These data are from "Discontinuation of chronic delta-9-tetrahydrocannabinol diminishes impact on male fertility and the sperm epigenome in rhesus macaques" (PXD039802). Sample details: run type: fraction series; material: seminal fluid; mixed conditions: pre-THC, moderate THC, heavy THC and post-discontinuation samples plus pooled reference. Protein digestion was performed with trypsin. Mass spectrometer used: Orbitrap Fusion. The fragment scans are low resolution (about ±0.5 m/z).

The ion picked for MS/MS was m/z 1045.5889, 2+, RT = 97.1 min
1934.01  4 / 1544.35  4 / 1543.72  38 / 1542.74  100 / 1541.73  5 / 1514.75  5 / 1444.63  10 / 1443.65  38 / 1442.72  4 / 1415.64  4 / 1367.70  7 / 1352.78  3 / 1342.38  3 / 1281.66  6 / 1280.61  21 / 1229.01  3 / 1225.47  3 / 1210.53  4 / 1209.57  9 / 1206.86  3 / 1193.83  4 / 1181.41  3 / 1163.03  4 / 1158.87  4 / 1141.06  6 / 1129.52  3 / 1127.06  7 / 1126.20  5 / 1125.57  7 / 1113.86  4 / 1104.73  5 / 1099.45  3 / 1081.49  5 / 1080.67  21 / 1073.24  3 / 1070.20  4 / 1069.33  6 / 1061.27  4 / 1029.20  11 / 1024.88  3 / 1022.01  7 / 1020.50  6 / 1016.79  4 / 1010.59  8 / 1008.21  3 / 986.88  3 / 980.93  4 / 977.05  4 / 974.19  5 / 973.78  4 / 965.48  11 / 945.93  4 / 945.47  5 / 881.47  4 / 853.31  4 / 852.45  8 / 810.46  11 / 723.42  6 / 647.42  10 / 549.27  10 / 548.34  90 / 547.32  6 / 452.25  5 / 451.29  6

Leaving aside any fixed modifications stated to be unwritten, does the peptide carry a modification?
Yes, modified as follows: a TMTpro tag on the N-terminus and a TMTpro tag on K13.

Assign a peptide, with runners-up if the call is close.
1. [TMTpro]-FSALELDEAYVPK[TMTpro], 99%

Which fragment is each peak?
y(1) +K[TMTpro] 451.29, y(2) +P 548.34, y(3) +V 647.42, y(4) +Y 810.46, y(5) +A 881.47, y(6) +E 1010.59, y(7) +D 1125.57, y(9) +EL 1367.70, b(1) +[TMTpro]-F 452.25, b(4) +SAL 723.42, b(5) +E 852.45, b(6) +L 965.48, b(7) +D 1080.67, b(8) +E 1209.57, b(9) +A 1280.61, b(10) +Y 1443.65, b(11) +V 1542.74, a(11) 1514.75, y(2) iso1 549.27, b(5) iso1 853.31, b(7) iso1 1081.49, b(8) iso1 1210.53, b(9) iso1 1281.66, b(10) iso1 1444.63, b(11) iso1 1543.72

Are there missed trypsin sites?
It has none.